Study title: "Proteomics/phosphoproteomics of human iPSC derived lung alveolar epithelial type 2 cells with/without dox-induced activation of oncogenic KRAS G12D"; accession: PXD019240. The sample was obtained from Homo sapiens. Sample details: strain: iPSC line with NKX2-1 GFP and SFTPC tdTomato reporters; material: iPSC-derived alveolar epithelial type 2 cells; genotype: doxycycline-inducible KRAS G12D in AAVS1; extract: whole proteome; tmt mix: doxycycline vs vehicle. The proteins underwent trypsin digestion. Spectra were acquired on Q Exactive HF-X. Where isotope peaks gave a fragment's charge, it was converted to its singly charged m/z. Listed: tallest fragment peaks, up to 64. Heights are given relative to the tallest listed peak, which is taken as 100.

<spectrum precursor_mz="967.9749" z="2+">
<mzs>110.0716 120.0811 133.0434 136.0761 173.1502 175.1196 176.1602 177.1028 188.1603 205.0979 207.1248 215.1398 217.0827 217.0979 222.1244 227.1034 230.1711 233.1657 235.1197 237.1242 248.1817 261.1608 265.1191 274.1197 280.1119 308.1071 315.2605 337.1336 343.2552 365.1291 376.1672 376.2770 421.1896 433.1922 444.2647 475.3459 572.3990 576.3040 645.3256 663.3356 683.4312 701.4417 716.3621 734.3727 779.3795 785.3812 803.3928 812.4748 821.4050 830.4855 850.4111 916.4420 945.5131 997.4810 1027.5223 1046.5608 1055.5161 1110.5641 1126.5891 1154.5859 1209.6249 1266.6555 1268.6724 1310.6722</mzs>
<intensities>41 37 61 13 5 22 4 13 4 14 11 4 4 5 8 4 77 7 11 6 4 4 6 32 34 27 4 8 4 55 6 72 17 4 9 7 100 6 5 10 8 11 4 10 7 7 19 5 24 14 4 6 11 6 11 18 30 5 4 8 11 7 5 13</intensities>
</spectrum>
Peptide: GFC(cam)FITYTDEEPVK(tmt), 0.99
Modified residues: carbamidomethylation on C3 and a TMT 6/10/11-plex tag on K14
Molecular formula: C86[13C]4H132N17[15N]O27S
Error: +0.9 ppm
Share of listed intensity explained: 65%
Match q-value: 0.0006
Source protein: Heterogeneous nuclear ribonucleoprotein D-like (HNRNPDL, O14979)
Location: 275-288
Taxon: Homo sapiens
Precursor neutral mass: 1933.935 Da
Peak annotations:
120.08	immonium F
133.04	immonium C(cam)
136.08	immonium Y
177.10	a2
205.10	b2
215.14	int. IT
217.08	int. TD
227.10	int. EP
230.17	cleaved tag
233.17	int. FI-CO
237.12	int. TY-CO
261.16	int. FI
265.12	int. TY
280.11	int. FC(cam)-CO
308.11	int. FC(cam)
337.13	a3
365.13	b3
376.28	y1
421.19	int. C(cam)FI
475.35	y2
572.40	y3
683.43	y4-H2O
701.44	y4
812.47	y5-H2O
830.49	y5
945.51	y6
1046.56	y7
1209.62	y8
1310.67	y9